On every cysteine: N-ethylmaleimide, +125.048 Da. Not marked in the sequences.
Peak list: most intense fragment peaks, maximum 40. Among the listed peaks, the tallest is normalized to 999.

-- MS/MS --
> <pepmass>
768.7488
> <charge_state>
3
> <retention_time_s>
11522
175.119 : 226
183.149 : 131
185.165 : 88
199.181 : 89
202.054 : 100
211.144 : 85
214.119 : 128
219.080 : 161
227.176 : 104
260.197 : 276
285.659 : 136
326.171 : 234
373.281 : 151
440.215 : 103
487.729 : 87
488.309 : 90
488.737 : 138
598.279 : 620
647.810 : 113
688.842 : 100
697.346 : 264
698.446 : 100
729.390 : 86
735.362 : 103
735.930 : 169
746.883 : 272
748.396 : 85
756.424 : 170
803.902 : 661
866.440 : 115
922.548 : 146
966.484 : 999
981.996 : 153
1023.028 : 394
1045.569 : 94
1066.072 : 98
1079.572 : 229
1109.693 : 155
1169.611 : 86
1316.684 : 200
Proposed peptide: RRQEPSYYDVVVNPIDLLK, high
PTMs: none
Elemental formula: C104H166N28O31
Theoretical neutral mass: 2303.2274 Da
Precursor error: -1.2 ppm
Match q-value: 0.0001
Order not shown by the fragments: R1-E4, P5-D9, P14-I15
Interpreted peaks: 183.149 [int(PI-CO)], 199.181 [int(LL-CO)], 211.144 [int(PI)], 214.119 [int(VN)], 227.176 [int(LL)], 260.197 [y2], 285.659 [b4^2], 326.171 [int(PID)], 373.281 [y3], 440.215 [int(NPID)], 488.309 [y4], 598.279 [b9^2], 647.810 [b10^2], 697.346 [b11^2], 698.446 [y6], 746.883 [b12^2], 803.902 [b13^2], 966.484 [b16^2], 1023.028 [b17^2], 1079.572 [b18^2], 1109.693 [y10]

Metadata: This sample is of Drosophila melanogaster origin. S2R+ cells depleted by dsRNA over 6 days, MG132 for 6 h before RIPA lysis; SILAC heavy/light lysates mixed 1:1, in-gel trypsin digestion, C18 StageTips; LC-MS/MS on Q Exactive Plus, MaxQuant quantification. Recorded for this sample: strain: S2R+; material: cells; genotype: control knockdown (lacZ dsRNA). Enzymatic digestion was performed using trypsin. How were the spectra acquired? On Q Exactive Plus, using HCD.